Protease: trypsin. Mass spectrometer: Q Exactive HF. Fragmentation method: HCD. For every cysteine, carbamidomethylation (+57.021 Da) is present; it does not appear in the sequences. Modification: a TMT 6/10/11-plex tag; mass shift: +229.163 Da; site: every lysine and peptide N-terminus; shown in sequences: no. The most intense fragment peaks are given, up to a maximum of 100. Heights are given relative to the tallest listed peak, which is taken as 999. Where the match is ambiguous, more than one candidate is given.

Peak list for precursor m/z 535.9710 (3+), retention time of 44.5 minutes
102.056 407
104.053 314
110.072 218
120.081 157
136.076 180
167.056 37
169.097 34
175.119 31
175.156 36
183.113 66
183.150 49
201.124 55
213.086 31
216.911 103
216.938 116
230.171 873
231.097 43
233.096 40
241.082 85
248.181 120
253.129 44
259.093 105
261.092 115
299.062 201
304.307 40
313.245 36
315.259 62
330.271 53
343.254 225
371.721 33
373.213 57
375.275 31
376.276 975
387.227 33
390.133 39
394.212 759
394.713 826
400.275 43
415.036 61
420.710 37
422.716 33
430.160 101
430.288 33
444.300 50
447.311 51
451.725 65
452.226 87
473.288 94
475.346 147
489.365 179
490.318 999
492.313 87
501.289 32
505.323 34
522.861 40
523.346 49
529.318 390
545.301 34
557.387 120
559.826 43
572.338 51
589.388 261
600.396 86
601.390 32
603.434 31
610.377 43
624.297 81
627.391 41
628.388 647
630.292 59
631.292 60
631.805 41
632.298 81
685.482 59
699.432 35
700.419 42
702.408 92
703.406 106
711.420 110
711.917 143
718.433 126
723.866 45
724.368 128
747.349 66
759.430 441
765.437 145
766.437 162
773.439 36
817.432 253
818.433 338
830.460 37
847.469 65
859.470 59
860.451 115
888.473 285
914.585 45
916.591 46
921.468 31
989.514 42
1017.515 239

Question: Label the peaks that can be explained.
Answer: y1 +K 376.276, y2 +N 490.318, y3 +V 589.388, y4 +E 718.433, y5 +E 847.469, b1 +L 343.254, b2 +G 400.275, b3 +E 529.318, b4 +V 628.388, b5 +M 759.430, b6 +E 888.473, b7 +E 1017.515, y2-NH3 473.288, y4-H2O 700.419, b4-H2O 610.377, a1 315.259, a4 600.396, a7 989.514, internal MEE 390.133, immonium E 102.056, immonium M 104.053, whole tag 230.171

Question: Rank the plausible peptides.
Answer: LGEVMEEVNK
Certainty: 99%

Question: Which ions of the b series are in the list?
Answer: b1, b2, b3, b4, b5, b6 and b7.

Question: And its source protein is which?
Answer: Shootin-1 (Shtn1, A0MZ67), residues 172 to 181.

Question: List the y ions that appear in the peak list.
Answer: y1, y2, y3, y4 and y5.